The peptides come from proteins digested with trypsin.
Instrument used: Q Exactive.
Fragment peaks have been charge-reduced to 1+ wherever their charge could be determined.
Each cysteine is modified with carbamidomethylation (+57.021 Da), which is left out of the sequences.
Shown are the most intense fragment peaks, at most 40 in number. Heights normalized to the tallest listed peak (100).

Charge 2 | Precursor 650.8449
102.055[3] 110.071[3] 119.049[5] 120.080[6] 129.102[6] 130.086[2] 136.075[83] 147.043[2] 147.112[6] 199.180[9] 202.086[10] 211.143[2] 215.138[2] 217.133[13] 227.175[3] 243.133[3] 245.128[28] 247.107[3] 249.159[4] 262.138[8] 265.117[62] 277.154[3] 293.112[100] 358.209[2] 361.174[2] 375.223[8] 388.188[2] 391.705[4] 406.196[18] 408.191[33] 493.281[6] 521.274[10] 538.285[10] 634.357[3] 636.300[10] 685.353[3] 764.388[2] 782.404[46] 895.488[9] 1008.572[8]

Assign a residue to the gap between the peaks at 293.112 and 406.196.
The gap comes to 113.084. The residue that fits is leucine or isoleucine (L/I), residue mass 113.084.

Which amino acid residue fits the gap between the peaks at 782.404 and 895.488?
For a gap of 113.084, the match is leucine or isoleucine (L/I), with residue mass 113.084.

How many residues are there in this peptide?
Peptide length = 10 residues.

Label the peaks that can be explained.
{"147.11": "y1", "262.14": "y2", "375.22": "y3", "538.29": "y4", "685.35": "y5", "782.40": "y6", "391.71": "y6^2", "895.49": "y7", "1008.57": "y8", "293.11": "b2", "406.20": "b3", "129.10": "y1-H2O", "130.09": "y1-NH3", "764.39": "y6-H2O", "388.19": "b3-H2O", "265.12": "a2", "199.18": "internal LL-CO", "211.14": "internal LP", "215.14": "internal EL-CO", "217.13": "internal PF-CO", "227.18": "internal LL", "243.13": "internal EL", "245.13": "internal PF", "249.16": "internal YI-CO", "277.15": "internal YI", "358.21": "internal LPF", "408.19": "internal PFY", "521.27": "internal LPFY", "636.30": "internal PFYID", "102.06": "immonium E", "120.08": "immonium F", "136.08": "immonium Y"}

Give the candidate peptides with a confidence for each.
1. YELLPFYIDK | 99%

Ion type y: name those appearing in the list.
y1, y2, y3, y4, y5, y6, y7 and y8.

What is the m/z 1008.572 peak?
It is y8 at m/z 1008.572: the last 8 residues (LLPFYIDK), charge 1+.

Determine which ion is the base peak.
Peak at m/z 293.112, assigned b2: the first 2 residues (YE), charge 1+.

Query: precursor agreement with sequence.
The calculated value is m/z 650.8448, and the resulting error is +0.1 ppm.